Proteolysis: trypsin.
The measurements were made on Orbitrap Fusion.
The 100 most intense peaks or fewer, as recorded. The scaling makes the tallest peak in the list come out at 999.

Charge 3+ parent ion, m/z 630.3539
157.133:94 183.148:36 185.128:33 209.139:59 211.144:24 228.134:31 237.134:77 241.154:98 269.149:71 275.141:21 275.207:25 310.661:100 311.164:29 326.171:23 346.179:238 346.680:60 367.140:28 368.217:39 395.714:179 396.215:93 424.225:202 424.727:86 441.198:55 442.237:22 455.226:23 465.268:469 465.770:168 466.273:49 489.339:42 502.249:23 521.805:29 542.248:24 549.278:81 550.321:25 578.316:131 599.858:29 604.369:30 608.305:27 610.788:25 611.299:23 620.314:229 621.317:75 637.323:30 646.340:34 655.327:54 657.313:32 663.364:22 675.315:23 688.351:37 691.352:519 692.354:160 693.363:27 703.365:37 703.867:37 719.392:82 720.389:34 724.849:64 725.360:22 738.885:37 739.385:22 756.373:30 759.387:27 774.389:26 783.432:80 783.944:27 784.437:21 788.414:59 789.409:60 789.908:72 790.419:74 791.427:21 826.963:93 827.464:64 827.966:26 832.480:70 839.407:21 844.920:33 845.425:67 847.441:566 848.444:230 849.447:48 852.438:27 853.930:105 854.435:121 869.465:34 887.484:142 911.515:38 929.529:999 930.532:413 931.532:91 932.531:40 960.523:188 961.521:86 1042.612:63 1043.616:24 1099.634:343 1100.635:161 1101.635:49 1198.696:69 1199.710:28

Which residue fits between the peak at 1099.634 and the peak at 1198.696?
The residue mass of valine (V) is 99.068, which matches the gap of 99.062.

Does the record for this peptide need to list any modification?
No, there is none to report.

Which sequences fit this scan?
HVSPAGAAVGLPLDDTLKK
Conf.: near certain
Competing matches: none in contention

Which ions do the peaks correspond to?
y2+ = 275.21, y4+ = 489.34, y5+ = 604.37, y6+ = 719.39, y7+ = 832.48, y8+ = 929.53, y8++ = 465.27, y9+ = 1042.61, y9++ = 521.81, y10+ = 1099.63, y10++ = 550.32, y11+ = 1198.70, y11++ = 599.86, y17++ = 826.96, b2+ = 237.13, b6+ = 549.28, b6++ = 275.14, b7+ = 620.31, b7++ = 310.66, b8+ = 691.35, b8++ = 346.18, b9++ = 395.71, b10+ = 847.44, b10++ = 424.23, b11+ = 960.52, y8-H2O+ = 911.52, a2+ = 209.14, a11+ = 932.53, internal-LP-CO = 183.15, internal-LP = 211.14, internal-AVG = 228.13, internal-PLD = 326.17, internal-PLDD = 441.20, internal-PLDDT = 542.25, internal-PLDDTL = 655.33, b7++ iso1 = 311.16, b8++ iso1 = 346.68, b9++ iso1 = 396.22, b10++ iso1 = 424.73, y8++ iso1 = 465.77, y8++ iso2 = 466.27, b7+ iso1 = 621.32, b8+ iso1 = 692.35, b8+ iso2 = 693.36, y17++ iso1 = 827.46, y17++ iso2 = 827.97, b10+ iso1 = 848.44, b10+ iso2 = 849.45, y8+ iso1 = 930.53, y8+ iso2 = 931.53, b11+ iso1 = 961.52, y9+ iso1 = 1043.62, y10+ iso1 = 1100.64, y10+ iso2 = 1101.64

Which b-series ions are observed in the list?
b2, b6, b7, b8, b9, b10 and b11.

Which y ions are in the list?
y2, y4, y5, y6, y7, y8, y9, y10, y11 and y17.

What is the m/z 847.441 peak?
The ion at m/z 847.441 is b10+, corresponding to the first 10 residues (HVSPAGAAVG), charge 1+.